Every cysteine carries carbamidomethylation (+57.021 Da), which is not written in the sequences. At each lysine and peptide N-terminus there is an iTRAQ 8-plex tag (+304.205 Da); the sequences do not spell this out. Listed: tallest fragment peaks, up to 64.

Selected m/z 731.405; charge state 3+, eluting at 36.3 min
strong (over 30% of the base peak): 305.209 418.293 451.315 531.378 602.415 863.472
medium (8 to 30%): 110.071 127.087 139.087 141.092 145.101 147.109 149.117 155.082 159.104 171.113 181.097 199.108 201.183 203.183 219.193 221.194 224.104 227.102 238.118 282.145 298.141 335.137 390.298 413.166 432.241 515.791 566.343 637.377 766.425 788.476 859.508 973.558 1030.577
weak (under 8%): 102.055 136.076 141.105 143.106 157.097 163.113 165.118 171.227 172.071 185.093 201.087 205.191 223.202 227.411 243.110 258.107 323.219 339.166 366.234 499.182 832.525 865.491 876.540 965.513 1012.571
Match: IIAEGANGPTTPEADK
Confidence: firm
Chemical formula: C81[13C]14H158N24[15N]2O32 | Share of listed intensity explained: 62% | Cleavages seen: 12 of 15 | Measured neutral mass: 2191.193 Da | Residues the ladder does not order: E4-G5, P9-T11
Ions assigned: 102.055 [immonium E], 127.087 [internal GP-CO], 155.082 [internal GP], 171.113 [internal PT-CO], 172.071 [internal NG], 181.097 [internal PT-H2O], 199.108 [internal PT], 201.087 [internal AE], 227.102 [internal PE], 243.110 [internal GAN], 258.107 [internal AEG], 305.209 [cleaved tag], 390.298 [a1], 413.166 [internal PEAD], 418.293 [b1], 432.241 [y5^2+], 451.315 [y1], 531.378 [b2], 566.343 [y2], 602.415 [b3], 637.377 [y3], 766.425 [y4], 788.476 [b5], 859.508 [b6], 863.472 [y5], 973.558 [b7], 1012.571 [b8-H2O], 1030.577 [b8]

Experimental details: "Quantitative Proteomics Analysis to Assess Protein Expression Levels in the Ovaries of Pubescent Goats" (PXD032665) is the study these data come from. The sample originates from Capra hircus. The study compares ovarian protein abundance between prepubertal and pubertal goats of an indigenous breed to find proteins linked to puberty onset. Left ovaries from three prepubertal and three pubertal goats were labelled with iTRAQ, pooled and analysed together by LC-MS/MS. Proteins were subjected to digestion with trypsin. The mass spectrometer was Q Exactive HF.